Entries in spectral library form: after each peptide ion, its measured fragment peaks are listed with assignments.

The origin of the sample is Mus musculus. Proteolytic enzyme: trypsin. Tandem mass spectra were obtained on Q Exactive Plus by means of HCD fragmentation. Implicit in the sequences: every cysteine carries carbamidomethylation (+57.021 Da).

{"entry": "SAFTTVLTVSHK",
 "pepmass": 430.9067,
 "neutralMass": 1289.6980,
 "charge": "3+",
 "moz": [101.071,102.055,110.071,120.081,129.102,130.086,131.081,136.076,147.113,159.076,173.128,175.120,176.107,185.092,186.091,197.128,199.180,201.123,215.139,221.128,225.098,226.154,227.175,231.113,233.164,244.165,249.124,249.160,255.145,266.162,272.172,277.119,277.155,283.140,284.170,319.176,330.695,332.160,341.183,358.208,371.204,375.235,385.256,442.277,450.245,470.271,471.291,472.221,498.342,563.330,571.319,584.376,585.372,599.312,600.385,619.357,660.382,684.403,697.463,714.415,747.410,748.399,783.471,884.519],
 "y": [4,6,15,100,13,10,47,65,12,14,16,10,9,5,5,5,4,11,6,11,8,5,6,12,14,35,25,35,8,4,6,7,8,11,9,6,11,8,5,9,14,5,7,6,6,8,11,4,4,7,21,37,49,7,4,5,14,23,11,9,9,5,8,9],
 "ion": ["","","Imm-H","Imm-F","y1-H2O","y1-NH3","a2","","y1","b2","","","","","","","","","","","","","","","","","","","","y2-H2O","","","y5-H2O²⁺","","y2","","","","","","y3","","","","","y4","","","","","y5","","","","","","","y6","","","","","y7","y8"]}
P(correct): 0.99

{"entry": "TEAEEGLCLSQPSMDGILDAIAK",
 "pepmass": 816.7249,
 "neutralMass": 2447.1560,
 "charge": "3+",
 "moz": [171.113,172.072,175.119,185.091,185.128,187.144,201.087,201.124,203.102,211.108,215.139,216.098,218.148,229.118,231.097,242.149,246.127,246.155,274.122,286.108,286.139,286.174,302.134,331.141,361.116,402.273,403.230,431.165,433.208,517.297,546.294,590.303,601.267,615.821,630.382,661.343,712.306,730.323,758.437,774.428,799.347,800.484,873.462,890.358,891.347,900.410,902.489,915.515,944.500,951.415,959.509,1013.494,1030.540,1031.558,1046.547,1057.582,1087.568,1133.580,1200.659,1201.645,1217.610,1230.637,1346.660,1417.686],
 "y": [6,5,11,11,10,60,15,5,7,5,33,6,9,16,19,6,14,7,11,5,85,11,5,5,11,5,16,13,36,12,13,16,5,7,17,17,6,13,11,6,6,23,17,12,5,5,6,16,30,5,37,5,15,6,13,19,100,14,26,6,15,53,11,19],
 "ion": ["","","","","","","","y2-NH3","a2","","","","y2","","b2","","","","","","DGI internal","","b3","GLC internal","","y4","","","","y5","","","PSMDGI internal","y12²⁺","y6","","b7-H2O","b7","","","","y8","","b8","","","","y9","","","","","","","y10","","","y11","","","","y12","",""]}
P(correct): 0.99